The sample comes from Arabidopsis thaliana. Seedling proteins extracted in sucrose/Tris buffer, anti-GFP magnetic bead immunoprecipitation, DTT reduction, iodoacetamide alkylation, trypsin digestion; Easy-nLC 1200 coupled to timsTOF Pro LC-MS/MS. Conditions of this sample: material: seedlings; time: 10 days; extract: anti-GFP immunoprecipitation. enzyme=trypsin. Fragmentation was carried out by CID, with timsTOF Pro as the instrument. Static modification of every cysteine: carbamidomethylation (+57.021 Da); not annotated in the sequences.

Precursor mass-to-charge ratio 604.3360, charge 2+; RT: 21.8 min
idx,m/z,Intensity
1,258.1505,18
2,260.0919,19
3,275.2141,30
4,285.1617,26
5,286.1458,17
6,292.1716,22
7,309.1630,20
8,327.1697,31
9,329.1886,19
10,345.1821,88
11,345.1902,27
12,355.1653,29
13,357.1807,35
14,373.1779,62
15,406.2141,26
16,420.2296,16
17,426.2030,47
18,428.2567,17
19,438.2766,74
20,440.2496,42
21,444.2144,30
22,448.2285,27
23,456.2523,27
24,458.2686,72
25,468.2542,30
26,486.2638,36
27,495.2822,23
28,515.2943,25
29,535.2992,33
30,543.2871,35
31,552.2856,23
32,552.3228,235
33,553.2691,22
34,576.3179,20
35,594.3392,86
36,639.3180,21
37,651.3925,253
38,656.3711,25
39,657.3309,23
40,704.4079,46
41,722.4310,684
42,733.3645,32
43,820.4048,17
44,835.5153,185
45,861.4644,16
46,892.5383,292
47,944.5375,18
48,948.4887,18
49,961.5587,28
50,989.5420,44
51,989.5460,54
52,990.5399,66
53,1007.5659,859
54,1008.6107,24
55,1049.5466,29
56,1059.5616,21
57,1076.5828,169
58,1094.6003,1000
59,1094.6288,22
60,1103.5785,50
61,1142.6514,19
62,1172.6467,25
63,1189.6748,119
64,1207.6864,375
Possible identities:
1. LSN[+0.9840]GIAVNYKK | secure, 99%
PTMs: deamidation on N3
Chemical formula: C54H90N14O17
Monoisotopic mass: 1206.6608 Da
Mass error: -2.8 ppm
Cleavages seen: 9 of 10
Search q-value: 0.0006
Taxon: Arabidopsis thaliana
Precursor neutral mass: 1206.657 Da
Fragment matches:
260.0919  int SN[+0.9840]G
275.2141  y2
285.1617  int AVN
286.1458  int N[+0.9840]GI
292.1716  int YK
345.1821  a4
355.1653  b4-H2O
357.1807  int N[+0.9840]GIA
373.1779  b4
406.2141  int NYK
438.2766  y3
448.2285  int AVNY
458.2686  a5
468.2542  b5-H2O
486.2638  b5
535.2992  y4-NH3
552.3228  y4
651.3925  y5
656.3711  b7
722.4310  y6
835.5153  y7
892.5383  y8
990.5399  y9-NH3
1007.5659  y9
1076.5828  y10-H2O
1094.6003  y10
1207.6864  p